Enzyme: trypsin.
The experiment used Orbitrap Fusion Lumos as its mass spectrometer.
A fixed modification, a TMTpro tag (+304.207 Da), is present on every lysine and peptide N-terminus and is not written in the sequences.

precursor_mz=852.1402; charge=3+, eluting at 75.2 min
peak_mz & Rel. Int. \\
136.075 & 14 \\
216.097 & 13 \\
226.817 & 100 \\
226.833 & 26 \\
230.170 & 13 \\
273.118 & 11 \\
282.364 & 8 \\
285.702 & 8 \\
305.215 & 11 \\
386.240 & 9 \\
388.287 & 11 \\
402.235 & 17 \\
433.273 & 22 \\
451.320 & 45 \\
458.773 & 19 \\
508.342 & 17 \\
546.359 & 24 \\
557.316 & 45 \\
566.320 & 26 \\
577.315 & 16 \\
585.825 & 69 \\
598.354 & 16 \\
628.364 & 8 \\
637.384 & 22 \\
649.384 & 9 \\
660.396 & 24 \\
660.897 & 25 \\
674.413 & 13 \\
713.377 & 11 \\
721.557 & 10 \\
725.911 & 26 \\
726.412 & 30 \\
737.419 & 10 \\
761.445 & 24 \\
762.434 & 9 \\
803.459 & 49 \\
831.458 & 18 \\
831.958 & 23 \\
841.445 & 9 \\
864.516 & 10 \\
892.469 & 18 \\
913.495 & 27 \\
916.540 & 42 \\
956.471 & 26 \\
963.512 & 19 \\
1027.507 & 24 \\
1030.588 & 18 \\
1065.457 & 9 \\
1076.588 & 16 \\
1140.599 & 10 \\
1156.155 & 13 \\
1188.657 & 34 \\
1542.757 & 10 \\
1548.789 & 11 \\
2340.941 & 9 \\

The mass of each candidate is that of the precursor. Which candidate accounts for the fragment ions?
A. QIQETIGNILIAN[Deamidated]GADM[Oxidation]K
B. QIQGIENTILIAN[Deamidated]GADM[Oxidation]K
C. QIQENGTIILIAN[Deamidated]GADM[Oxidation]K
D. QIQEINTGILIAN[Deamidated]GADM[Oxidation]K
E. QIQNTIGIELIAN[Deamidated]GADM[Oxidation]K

Answer: D

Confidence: 0.99
Peaks accounted for: {"803.46": "b4", "451.32": "y1", "916.54": "b5", "1188.66": "b8", "956.47": "y6", "546.36": "b2", "1027.51": "y7", "433.27": "b1", "963.51": "y7-CH4SO", "1030.59": "b6", "892.47": "y6-CH4SO", "598.35": "y2", "1076.59": "y8-CH4SO", "674.41": "b3", "273.12": "int. NTG", "305.22": "tag ion", "713.38": "y3", "1140.60": "y8", "841.45": "y5", "649.38": "y3-CH4SO"}